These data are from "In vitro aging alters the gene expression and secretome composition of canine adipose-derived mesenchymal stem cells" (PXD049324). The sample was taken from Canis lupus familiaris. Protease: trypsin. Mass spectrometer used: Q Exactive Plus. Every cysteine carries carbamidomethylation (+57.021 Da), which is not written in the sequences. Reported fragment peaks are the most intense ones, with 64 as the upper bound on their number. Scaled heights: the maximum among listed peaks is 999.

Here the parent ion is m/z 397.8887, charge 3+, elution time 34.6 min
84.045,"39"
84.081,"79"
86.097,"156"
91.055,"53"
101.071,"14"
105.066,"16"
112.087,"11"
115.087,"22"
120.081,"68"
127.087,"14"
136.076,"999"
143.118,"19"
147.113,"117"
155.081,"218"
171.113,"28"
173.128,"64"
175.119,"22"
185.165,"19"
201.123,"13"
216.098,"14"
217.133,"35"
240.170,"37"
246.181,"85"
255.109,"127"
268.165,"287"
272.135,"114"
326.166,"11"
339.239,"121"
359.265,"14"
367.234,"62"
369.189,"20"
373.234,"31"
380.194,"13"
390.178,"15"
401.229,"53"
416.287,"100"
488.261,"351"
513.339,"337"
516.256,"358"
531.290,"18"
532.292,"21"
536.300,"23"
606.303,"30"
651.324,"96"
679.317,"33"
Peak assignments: [(147.113, "y1 +K"), (246.181, "y2 +V"), (359.265, "y3 +L"), (416.287, "y4 +G"), (513.339, "y5 +P"), (272.135, "b2 +DR"), (369.189, "b3 +P"), (516.256, "b4 +F"), (679.317, "b5 +Y"), (255.109, "b2-NH3"), (488.261, "a4"), (651.324, "a5"), (127.087, "internal PG-CO"), (143.118, "internal GL-CO"), (155.081, "internal PG"), (171.113, "internal GL"), (268.165, "internal PGL"), (367.234, "internal PGLV"), (401.229, "internal RPF"), (84.081, "imm K-NH3"), (86.097, "imm L/I"), (112.087, "imm R-NH3"), (120.081, "imm F"), (136.076, "imm Y")]
Ranked matches:
- DRPFYPGLVK (prob. 0.99)
Modifications: none; Error: -0.4 ppm; Cleavages seen: 8 of 9; Residues the ladder does not order: D1-R2